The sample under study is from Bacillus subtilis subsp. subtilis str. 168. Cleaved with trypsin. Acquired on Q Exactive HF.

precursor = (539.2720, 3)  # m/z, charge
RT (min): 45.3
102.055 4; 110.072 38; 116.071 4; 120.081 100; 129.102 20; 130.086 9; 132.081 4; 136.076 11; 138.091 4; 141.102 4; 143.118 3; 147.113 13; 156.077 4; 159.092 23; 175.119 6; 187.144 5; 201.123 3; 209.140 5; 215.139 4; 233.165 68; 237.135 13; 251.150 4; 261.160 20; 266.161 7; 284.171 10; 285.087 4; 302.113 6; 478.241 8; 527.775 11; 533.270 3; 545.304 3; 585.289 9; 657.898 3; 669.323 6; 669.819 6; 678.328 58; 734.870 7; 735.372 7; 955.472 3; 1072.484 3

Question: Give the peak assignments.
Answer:
m/z 147.113: y1
m/z 284.171: y2
m/z 955.472: y8
m/z 478.241: y8(2+)
m/z 527.775: y9(2+)
m/z 585.289: y10(2+)
m/z 678.328: y11(2+)
m/z 734.870: y12(2+)
m/z 261.160: b2
m/z 129.102: y1-H2O
m/z 130.086: y1-NH3
m/z 266.161: y2-H2O
m/z 669.323: y11-H2O(2+)
m/z 669.819: y11-NH3(2+)
m/z 233.165: a2
m/z 533.270: p-H2O(3+)
m/z 209.140: int(VH-CO)
m/z 237.135: int(VH)
m/z 302.113: int(WD)
m/z 110.072: imm(H)
m/z 120.081: imm(F)
m/z 136.076: imm(Y)
m/z 159.092: imm(W)
m/z 735.372: y12(2+)+i

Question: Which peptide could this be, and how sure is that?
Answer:
#1 FLWDVGHQSYVHK	99%

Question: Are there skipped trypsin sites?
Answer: Missed cleavages: none.

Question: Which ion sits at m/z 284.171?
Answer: m/z: 284.171 | Ion: y2 | Description: the last 2 residues (HK), charge 1+

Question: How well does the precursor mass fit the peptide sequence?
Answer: Calc. m/z 539.2720, error -0.1 ppm.

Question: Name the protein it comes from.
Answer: 1-deoxy-D-xylulose-5-phosphate synthase (dxs, P54523), residues 66 to 78.